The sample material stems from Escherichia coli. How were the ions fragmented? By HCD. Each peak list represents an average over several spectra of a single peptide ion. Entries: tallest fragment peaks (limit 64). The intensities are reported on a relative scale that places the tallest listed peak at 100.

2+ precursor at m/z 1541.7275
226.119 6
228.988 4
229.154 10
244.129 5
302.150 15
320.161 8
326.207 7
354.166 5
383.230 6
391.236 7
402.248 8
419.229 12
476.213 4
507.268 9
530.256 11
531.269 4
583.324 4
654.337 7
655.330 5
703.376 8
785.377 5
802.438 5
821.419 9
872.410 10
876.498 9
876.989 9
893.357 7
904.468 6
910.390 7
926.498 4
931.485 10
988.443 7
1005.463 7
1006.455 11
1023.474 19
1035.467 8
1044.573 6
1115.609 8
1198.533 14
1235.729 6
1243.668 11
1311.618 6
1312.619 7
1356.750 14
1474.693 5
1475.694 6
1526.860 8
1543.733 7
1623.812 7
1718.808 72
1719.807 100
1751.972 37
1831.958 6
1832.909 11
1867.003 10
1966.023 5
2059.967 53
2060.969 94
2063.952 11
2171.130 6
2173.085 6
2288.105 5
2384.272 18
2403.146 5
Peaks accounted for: y4 507.268, y5 654.337, y6 785.377, y7 872.410, y8 1035.467, y9 1198.533, y10 1311.618, y11 1474.693, y13 1718.808, y16 2059.967, b3 244.129, b9 910.390, b10 1023.474, b3-H2O 226.119, b5-H2O 476.213, b9-NH3 893.357, b10-H2O 1005.463, b10-NH3 1006.455, y5 isotope 655.330, y10 isotope 1312.619, y11 isotope 1475.694, y13 isotope 1719.807, y16 isotope 2060.969
Best hit: AATSYSTNNLPMIPFYIYYSMFGFQR
How sure: 99%
Alternatives: n/a
Formula: C145H204N32O39S2
Backbone bonds with an ion: 12 of 25
Organism: Escherichia coli
Order taken from the database: A1-T3, S4-N9, P11-I13, P14-F15, G23-R26